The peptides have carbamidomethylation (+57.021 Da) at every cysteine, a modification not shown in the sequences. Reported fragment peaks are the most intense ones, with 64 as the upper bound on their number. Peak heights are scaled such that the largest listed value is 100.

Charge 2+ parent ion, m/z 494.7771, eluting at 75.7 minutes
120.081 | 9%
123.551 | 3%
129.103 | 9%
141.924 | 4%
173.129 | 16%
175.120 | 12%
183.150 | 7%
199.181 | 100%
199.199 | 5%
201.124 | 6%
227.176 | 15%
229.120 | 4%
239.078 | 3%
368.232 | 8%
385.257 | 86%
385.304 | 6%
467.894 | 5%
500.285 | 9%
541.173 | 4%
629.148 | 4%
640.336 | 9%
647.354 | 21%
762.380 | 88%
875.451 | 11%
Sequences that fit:
1. LIDFDPIR (high, 99%)
Molecular formula: C46H73N11O13
Error: +0.7 ppm
Share of listed intensity explained: 80%
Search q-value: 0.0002
Measured neutral mass: 987.540 Da
Residues whose order the peaks leave open: P6-I7
Fragment annotation:
| m/z | ion |
|---|---|
| 120.081 | immonium F |
| 175.120 | y(1)+ |
| 199.181 | a(2)+ |
| 201.124 | ID-CO internal |
| 227.176 | b(2)+ |
| 229.120 | ID internal |
| 368.232 | y(3)-NH3+ |
| 385.257 | y(3)+ |
| 500.285 | y(4)+ |
| 647.354 | y(5)+ |
| 762.380 | y(6)+ |

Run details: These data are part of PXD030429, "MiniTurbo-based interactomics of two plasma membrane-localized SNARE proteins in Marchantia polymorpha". Source species: Marchantia polymorpha. Protein cleavage by trypsin. The fragmentation method was HCD, and the measurements were made on Q Exactive.